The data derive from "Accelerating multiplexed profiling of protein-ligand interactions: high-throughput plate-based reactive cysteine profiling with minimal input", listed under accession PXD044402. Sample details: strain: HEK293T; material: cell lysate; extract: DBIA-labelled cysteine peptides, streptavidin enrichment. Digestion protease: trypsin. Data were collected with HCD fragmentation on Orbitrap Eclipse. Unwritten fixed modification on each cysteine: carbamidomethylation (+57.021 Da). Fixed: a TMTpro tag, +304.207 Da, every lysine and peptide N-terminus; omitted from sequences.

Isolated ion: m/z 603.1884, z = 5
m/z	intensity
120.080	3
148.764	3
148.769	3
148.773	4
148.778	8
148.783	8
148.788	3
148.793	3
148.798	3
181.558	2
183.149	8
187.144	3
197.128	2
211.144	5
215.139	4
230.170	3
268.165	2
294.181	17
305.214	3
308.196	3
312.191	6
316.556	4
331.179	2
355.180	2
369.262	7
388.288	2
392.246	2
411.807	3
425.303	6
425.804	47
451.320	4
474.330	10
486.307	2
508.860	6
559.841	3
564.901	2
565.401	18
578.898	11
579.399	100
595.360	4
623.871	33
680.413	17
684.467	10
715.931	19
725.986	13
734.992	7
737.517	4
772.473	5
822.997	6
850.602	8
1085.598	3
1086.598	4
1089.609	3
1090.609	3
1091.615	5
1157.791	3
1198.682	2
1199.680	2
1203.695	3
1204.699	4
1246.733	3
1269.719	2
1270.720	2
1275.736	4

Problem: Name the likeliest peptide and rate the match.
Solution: KLPPLPLTLALGAFLNHRK
How sure: 0.99

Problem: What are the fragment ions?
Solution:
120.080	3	immonium F
148.764	3	unknown
148.769	3	unknown
148.773	4	unknown
148.778	8	unknown
148.783	8	unknown
148.788	3	unknown
148.793	3	unknown
148.798	3	unknown
181.558	2	unknown
183.149	8	LP-CO internal
187.144	3	LT-CO internal
197.128	2	LT-H2O internal
211.144	5	LP internal
215.139	4	LT internal
230.170	3	unknown
268.165	2	unknown
294.181	17	PLT-H2O internal
305.214	3	intact tag
308.196	3	LPP internal
312.191	6	PLT internal
316.556	4	unknown
331.179	2	unknown
355.180	2	unknown
369.262	7	b1++
388.288	2	unknown
392.246	2	unknown
411.807	3	unknown
425.303	6	unknown
425.804	47	b2++
451.320	4	y1
474.330	10	b3++
486.307	2	y5++
508.860	6	unknown
559.841	3	y6++
564.901	2	unknown
565.401	18	unknown
578.898	11	unknown
579.399	100	b5++
595.360	4	y7++
623.871	33	y8++
680.413	17	y9++
684.467	10	b7++
715.931	19	y10++
725.986	13	b8-H2O++
734.992	7	b8++
737.517	4	b1
772.473	5	y11++
822.997	6	y12++
850.602	8	b2
1085.598	3	unknown
1086.598	4	unknown
1089.609	3	unknown
1090.609	3	unknown
1091.615	5	unknown
1157.791	3	b5
1198.682	2	unknown
1199.680	2	unknown
1203.695	3	unknown
1204.699	4	unknown
1246.733	3	y8
1269.719	2	unknown
1270.720	2	unknown
1275.736	4	unknown